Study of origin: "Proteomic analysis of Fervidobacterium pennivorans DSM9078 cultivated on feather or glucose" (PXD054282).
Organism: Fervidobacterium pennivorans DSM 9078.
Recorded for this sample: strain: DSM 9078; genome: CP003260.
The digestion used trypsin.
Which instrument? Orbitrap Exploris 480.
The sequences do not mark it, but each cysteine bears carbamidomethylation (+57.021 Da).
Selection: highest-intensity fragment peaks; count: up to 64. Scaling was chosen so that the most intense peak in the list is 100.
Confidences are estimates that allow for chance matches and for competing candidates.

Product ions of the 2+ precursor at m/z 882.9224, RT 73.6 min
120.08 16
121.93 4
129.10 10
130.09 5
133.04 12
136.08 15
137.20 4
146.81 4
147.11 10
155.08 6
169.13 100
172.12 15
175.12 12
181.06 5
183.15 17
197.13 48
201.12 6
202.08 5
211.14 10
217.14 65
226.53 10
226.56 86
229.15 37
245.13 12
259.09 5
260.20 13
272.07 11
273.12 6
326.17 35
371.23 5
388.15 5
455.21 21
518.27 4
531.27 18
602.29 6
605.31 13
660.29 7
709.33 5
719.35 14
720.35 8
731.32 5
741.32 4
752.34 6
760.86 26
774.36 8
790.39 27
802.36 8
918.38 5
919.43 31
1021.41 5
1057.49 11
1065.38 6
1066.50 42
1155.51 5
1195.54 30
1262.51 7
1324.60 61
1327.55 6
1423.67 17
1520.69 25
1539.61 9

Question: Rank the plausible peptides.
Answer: MIPVEEFEANSEEIK
Certainty: 0.99
Other contenders: -

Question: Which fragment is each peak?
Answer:
- internal PV-CO, 169.13
- a2, 217.14
- y11, 1324.60
- internal PV, 197.13
- y9, 1066.50
- internal PVE, 326.17
- y8, 919.43
- y10, 1195.54
- y7, 790.39
- y13++, 760.86
- y13, 1520.69
- internal PVEE, 455.21
- y12, 1423.67
- internal IP-CO, 183.15
- F immonium, 120.08
- y6, 719.35
- y2, 260.20
- y5, 605.31
- b2, 245.13
- internal IP, 211.14
- y1-H2O, 129.10
- y1, 147.11
- y13-NH3++, 752.34
- internal ANS, 273.12
- y1-NH3, 130.09
- internal PVEEFE, 731.32
- y3-H2O, 371.23
- y4, 518.27

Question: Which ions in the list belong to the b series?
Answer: b2.

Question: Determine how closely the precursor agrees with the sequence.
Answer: The theoretical value, m/z 882.9217, yields a relative error of +0.8 ppm.

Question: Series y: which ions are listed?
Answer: y1, y2, y4, y5, y6, y7, y8, y9, y10, y11, y12 and y13.

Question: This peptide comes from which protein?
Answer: Bacterial trigger factor protein (TF) C-terminus (Ferpe_2037, H9UEZ1), residues 39 to 53.